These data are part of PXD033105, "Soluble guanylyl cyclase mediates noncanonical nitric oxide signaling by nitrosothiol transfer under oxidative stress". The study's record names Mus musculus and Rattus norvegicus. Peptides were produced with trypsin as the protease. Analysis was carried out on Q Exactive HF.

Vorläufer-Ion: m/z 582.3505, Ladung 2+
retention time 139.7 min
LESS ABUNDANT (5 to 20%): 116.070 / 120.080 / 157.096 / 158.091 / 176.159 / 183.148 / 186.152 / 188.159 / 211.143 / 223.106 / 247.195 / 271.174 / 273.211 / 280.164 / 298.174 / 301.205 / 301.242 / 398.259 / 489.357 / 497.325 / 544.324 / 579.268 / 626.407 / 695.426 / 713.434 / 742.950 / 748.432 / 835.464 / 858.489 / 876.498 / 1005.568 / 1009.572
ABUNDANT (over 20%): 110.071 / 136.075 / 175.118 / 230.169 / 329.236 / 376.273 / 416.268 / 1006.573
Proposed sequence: (tmt)-VSPISYLR
Confidence: 0.99
Modified residues: a TMT 6/10/11-plex tag on the N-terminus
Molecular formula: C51[13C]4H91N12[15N]O14
Share of listed intensity explained: 65%
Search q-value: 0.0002
Measured neutral mass: 1162.686 Da
Peak assignments:
136.075 → imm. Y
158.091 → y1-NH3
175.118 → y1
183.148 → internal-PI-CO
211.143 → internal-PI
230.169 → cleaved tag
271.174 → y2-NH3
280.164 → internal-SPI-H2O
298.174 → internal-SPI
301.242 → a1
329.236 → b1
398.259 → b2-H2O
416.268 → b2
626.407 → b4
695.426 → b5-H2O
713.434 → b5
748.432 → y6
835.464 → y7
858.489 → b6-H2O
876.498 → b6